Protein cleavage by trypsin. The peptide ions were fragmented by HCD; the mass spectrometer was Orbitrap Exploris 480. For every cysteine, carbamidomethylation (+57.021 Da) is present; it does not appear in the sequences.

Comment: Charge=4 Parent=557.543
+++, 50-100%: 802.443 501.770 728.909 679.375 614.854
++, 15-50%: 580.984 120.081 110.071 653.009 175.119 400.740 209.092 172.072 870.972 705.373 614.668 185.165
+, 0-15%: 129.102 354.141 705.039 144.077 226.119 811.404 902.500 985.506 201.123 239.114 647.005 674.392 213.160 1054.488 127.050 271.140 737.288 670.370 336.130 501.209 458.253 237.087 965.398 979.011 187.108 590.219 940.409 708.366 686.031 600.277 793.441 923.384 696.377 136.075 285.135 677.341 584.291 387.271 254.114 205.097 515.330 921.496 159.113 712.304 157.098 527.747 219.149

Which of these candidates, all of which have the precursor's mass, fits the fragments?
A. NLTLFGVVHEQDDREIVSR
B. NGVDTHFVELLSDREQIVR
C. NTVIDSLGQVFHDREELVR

It's B: NGVDTHFVELLSDREQIVR. Totals of matched b and y ions: 3 for A, 20 for B and 3 for C.

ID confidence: high
Peaks accounted for:
- y13^2, 802.443
- y8^2, 501.770
- y12^2, 728.909
- y11^2, 679.375
- y10^2, 614.854
- y14^3, 580.984
- imm. F, 120.081
- imm. H, 110.071
- y16^3, 653.009
- y1, 175.119
- y6^2, 400.740
- b2, 172.072
- y14^2, 870.972
- y18^3 M+1, 705.373
- y15^3, 614.668
- int. IV-CO, 185.165
- int. GV-CO, 129.102
- int. DTH, 354.141
- y18^3, 705.039
- a2, 144.077
- y8-NH3, 985.506
- int. LS, 201.123
- int. TH, 239.114
- int. IV, 213.160
- b3, 271.140
- y11-H2O^2, 670.370
- int. DTH-H2O, 336.130
- int. DTHF, 501.209
- y7^2, 458.253
- y16^2, 979.011
- y17^3, 686.031
- y13-H2O^2, 793.441
- int. HF, 285.135
- y3, 387.271
- b3-NH3, 254.114
- y4, 515.330
- y15^2, 921.496
- int. GV, 157.098